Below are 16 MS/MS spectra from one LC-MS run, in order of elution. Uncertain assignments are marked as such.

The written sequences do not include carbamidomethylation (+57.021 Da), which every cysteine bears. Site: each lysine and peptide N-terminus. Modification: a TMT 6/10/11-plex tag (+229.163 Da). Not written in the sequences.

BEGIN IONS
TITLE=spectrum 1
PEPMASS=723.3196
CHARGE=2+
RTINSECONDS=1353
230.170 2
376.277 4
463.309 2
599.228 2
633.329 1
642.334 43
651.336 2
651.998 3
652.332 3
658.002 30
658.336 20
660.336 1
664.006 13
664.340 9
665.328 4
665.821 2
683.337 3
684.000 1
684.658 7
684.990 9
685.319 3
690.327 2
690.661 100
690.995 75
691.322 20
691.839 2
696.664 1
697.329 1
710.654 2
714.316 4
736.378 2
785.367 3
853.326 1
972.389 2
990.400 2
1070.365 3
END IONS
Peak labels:
m/z 376.28: y1
m/z 463.31: y2
m/z 1070.37: b6
m/z 972.39: b6-H3PO4
m/z 714.32: p-H2O^2
m/z 230.17: tag ion
Peptide call: HCDT(+79.97)CSK
Confidence: long shot, 35%

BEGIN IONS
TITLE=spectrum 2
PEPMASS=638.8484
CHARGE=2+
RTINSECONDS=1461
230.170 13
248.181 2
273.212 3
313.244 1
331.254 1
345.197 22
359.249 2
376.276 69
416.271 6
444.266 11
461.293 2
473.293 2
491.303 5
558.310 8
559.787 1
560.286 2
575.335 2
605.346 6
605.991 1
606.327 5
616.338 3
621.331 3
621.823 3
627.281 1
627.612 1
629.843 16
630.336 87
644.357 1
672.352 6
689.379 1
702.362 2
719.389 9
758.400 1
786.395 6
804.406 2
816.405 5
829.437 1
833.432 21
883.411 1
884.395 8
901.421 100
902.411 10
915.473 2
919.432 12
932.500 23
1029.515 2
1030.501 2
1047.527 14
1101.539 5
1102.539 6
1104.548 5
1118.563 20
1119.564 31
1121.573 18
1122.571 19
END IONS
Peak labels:
m/z 376.28: y1
m/z 491.30: y2
m/z 605.35: y3
m/z 719.39: y4
m/z 833.43: y5
m/z 932.50: y6
m/z 345.20: b1
m/z 444.27: b2
m/z 558.31: b3
m/z 672.35: b4
m/z 786.40: b5
m/z 901.42: b6
m/z 359.25: y1-NH3
m/z 473.29: y2-H2O
m/z 702.36: y4-NH3
m/z 816.41: y5-NH3
m/z 915.47: y6-NH3
m/z 883.41: b6-H2O
m/z 884.40: b6-NH3
m/z 416.27: a2
m/z 644.36: a4
m/z 758.40: a5
m/z 629.84: p-H2O^2
m/z 630.34: p-NH3^2
m/z 230.17: tag ion
Peptide call: DVNNNDK
Confidence: very likely, 90%

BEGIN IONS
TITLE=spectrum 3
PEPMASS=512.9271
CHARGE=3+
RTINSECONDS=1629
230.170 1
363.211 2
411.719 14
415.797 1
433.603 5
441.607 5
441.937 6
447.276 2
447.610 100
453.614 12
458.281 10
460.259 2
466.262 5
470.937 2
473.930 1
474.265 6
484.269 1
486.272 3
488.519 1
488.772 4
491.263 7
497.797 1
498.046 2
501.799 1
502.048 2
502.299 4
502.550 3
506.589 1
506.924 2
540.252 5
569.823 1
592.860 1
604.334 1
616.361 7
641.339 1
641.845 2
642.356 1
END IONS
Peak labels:
m/z 540.25: y6^2
m/z 458.28: b2
m/z 569.82: b5^2
m/z 491.26: y6-H3PO4^2
m/z 604.33: b6-H3PO4^2
m/z 506.92: p-H2O^3
m/z 230.17: tag ion
Peptide call: IDS(+79.97)KRS(+79.97)GR
Confidence: toss-up, 50%

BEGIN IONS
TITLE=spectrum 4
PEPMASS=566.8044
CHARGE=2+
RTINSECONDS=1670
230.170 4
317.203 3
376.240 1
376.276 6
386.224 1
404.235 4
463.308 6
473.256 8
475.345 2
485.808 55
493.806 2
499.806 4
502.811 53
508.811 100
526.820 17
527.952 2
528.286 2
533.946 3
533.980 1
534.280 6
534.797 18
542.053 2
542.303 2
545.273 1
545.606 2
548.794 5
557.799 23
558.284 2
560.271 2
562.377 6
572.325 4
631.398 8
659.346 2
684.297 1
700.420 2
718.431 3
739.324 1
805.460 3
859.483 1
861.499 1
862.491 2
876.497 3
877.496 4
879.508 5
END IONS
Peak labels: none made
Peptide call: not identified

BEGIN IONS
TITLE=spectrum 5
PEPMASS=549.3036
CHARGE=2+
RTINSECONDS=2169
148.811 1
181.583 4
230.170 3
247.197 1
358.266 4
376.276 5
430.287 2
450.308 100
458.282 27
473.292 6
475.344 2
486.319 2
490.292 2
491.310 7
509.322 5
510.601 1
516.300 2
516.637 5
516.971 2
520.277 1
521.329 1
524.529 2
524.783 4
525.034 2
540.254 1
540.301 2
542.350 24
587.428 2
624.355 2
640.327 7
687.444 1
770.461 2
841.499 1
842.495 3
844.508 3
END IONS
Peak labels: none made
Peptide call: unknown

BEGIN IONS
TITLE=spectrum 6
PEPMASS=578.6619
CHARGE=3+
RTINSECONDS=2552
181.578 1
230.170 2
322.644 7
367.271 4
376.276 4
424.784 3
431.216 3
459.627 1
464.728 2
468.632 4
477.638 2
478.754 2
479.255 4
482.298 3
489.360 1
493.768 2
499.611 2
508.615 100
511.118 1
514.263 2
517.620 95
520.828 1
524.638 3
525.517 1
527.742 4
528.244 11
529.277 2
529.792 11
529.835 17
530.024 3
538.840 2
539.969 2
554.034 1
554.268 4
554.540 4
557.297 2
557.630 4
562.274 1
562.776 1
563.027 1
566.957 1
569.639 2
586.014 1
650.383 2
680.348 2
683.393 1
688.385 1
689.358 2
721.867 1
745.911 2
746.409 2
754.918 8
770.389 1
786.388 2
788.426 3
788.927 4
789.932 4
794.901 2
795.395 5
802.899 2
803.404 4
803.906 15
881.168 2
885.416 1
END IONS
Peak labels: none made
Peptide call: no peptide assigned

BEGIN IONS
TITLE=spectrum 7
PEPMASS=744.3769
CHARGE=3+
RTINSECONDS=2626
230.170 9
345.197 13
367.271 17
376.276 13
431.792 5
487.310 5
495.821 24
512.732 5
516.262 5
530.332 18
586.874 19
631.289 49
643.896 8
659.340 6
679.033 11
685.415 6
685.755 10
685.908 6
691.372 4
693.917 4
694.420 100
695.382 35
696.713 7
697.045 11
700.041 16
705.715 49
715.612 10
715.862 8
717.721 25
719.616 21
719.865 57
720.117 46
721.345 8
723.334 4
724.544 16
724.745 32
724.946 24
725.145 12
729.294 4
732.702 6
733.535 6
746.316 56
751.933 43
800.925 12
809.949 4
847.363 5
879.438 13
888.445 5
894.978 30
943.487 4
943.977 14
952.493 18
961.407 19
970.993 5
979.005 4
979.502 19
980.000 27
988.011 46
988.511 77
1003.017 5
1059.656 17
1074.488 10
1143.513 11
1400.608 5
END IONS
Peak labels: none made
Peptide call: unidentified

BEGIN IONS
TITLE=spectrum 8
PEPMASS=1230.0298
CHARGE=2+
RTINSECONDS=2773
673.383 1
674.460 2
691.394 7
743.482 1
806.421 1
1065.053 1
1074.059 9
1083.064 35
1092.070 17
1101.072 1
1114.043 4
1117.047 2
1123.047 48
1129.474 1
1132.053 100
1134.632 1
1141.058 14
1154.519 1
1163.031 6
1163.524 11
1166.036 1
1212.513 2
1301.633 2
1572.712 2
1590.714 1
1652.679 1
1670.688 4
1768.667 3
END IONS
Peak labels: none made
Peptide call: unknown

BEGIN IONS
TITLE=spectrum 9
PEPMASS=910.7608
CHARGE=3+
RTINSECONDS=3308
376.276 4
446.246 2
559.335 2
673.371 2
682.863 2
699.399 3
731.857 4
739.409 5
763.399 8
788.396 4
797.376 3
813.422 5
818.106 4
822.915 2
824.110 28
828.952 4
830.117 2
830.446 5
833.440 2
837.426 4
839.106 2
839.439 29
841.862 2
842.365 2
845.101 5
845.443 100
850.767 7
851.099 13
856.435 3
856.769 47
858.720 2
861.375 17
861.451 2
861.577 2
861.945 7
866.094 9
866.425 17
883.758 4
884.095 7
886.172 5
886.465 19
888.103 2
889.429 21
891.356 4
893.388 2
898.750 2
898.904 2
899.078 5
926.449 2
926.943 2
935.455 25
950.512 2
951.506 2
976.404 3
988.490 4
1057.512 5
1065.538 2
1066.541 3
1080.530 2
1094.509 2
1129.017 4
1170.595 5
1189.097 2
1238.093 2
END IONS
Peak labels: none made
Peptide call: no confident match

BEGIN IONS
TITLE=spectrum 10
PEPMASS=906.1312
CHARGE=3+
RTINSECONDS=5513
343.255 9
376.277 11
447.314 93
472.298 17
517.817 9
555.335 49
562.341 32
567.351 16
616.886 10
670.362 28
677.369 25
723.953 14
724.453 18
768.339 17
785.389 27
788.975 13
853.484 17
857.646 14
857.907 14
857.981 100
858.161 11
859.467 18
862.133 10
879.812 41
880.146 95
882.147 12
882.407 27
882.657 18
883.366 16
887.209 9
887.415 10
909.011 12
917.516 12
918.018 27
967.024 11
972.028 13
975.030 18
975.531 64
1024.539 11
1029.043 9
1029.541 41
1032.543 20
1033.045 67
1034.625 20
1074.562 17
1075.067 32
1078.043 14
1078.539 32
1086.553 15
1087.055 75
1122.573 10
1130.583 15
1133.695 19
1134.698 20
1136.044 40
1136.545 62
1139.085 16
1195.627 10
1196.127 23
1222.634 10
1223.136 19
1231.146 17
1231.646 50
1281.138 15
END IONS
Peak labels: none made
Peptide call: no confident match

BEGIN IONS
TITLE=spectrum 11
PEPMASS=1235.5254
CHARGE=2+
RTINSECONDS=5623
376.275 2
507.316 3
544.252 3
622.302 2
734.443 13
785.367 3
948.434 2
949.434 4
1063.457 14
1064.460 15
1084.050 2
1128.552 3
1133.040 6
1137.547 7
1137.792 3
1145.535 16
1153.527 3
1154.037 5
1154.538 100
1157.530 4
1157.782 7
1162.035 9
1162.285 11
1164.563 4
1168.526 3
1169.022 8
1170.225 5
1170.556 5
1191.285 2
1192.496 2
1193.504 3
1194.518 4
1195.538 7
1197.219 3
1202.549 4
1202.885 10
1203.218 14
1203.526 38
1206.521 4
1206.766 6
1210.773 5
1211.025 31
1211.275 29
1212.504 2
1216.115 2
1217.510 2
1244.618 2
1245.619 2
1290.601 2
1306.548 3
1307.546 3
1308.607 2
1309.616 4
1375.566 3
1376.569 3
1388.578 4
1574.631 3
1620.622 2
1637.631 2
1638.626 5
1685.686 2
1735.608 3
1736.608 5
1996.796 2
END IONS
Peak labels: none made
Peptide call: unknown

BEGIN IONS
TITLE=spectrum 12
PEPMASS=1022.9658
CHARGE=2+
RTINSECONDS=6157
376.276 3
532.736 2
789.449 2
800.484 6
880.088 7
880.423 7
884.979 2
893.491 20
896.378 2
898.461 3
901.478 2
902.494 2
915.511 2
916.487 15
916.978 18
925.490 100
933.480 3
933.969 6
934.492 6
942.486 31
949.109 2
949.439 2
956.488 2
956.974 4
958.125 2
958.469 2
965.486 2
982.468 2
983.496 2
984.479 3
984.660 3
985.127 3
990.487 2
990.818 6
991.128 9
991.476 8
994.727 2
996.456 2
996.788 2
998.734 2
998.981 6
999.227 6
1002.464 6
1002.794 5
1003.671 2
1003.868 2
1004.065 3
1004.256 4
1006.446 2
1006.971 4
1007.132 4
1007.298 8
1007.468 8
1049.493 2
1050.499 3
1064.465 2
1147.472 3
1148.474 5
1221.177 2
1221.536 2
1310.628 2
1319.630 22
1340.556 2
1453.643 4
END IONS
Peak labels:
m/z 376.28: y1
m/z 898.46: y6
m/z 1147.47: b7
m/z 800.48: y6-H3PO4
m/z 915.51: y7-H3PO4
m/z 996.46: y7-NH3
m/z 1049.49: b7-H3PO4
Peptide call: NM(+15.99)FS(+79.97)NIDAS(+79.97)LNGK
Confidence: likely, 65%

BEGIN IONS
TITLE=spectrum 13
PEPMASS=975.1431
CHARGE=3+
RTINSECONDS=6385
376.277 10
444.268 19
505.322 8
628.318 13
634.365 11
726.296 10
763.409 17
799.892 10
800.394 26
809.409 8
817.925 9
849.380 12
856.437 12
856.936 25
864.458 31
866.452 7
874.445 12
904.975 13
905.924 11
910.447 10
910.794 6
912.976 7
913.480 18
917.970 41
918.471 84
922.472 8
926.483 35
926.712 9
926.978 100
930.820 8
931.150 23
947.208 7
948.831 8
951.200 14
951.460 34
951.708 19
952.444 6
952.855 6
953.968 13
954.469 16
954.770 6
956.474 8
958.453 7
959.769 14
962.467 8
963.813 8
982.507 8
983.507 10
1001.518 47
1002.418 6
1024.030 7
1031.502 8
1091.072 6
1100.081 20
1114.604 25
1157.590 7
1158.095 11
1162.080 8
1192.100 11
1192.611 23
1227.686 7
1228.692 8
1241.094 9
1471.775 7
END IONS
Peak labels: none made
Peptide call: unassigned

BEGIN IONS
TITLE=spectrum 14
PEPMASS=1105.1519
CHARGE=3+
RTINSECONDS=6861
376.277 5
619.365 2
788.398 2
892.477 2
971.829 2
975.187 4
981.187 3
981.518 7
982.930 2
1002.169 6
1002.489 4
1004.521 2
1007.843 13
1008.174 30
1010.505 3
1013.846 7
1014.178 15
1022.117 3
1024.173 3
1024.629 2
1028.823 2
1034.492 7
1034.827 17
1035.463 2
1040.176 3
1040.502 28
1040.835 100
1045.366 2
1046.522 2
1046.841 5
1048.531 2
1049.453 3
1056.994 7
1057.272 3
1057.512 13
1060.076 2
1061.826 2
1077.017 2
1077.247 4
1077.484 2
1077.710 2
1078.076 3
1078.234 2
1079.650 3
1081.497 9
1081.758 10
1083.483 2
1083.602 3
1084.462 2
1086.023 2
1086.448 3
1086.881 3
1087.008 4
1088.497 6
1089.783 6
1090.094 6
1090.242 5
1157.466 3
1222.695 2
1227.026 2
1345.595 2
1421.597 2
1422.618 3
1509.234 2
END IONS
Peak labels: none made
Peptide call: unassigned

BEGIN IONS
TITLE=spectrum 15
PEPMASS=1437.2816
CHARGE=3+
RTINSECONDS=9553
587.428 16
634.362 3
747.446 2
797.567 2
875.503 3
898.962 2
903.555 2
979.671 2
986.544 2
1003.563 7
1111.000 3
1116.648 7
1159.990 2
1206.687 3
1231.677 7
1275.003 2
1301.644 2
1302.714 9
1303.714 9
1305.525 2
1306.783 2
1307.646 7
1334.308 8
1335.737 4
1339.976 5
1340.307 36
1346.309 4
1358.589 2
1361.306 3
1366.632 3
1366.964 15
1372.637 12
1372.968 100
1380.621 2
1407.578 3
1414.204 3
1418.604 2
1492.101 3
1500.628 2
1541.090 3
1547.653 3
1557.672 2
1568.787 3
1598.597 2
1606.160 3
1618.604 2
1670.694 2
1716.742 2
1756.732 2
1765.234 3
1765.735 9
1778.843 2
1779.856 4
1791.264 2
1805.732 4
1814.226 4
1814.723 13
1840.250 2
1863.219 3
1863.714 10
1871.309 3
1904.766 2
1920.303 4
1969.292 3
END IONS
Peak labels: none made
Peptide call: no confident match

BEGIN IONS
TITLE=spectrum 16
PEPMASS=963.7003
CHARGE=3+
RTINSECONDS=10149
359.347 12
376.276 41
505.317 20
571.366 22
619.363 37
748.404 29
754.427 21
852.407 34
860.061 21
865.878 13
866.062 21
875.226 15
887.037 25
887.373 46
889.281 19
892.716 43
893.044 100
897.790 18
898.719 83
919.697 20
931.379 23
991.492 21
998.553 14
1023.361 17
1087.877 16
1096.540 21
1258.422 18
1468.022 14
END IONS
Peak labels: none made
Peptide call: unknown

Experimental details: In terms of species, the sample is from Plasmodium falciparum 3D7. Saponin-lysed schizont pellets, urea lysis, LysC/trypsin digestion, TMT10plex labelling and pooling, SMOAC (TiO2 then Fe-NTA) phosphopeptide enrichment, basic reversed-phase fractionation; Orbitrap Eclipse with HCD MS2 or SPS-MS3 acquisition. Experimental condition: strain: 3D7 DiCre PP7-HA:loxP; material: schizonts (saponin-lysed parasite pellet); medium: RPMI 1640 with Albumax II in human erythrocytes; extract: SMOAC phosphopeptide enrichment, basic reversed-phase fractionation; tmt channels: vehicle (DMSO) vs rapamycin-induced PP7 disruption, 5 each; fraction: fraction 4. Proteins were proteolysed with trypsin. Spectra from Orbitrap Eclipse, fragmentation method CID.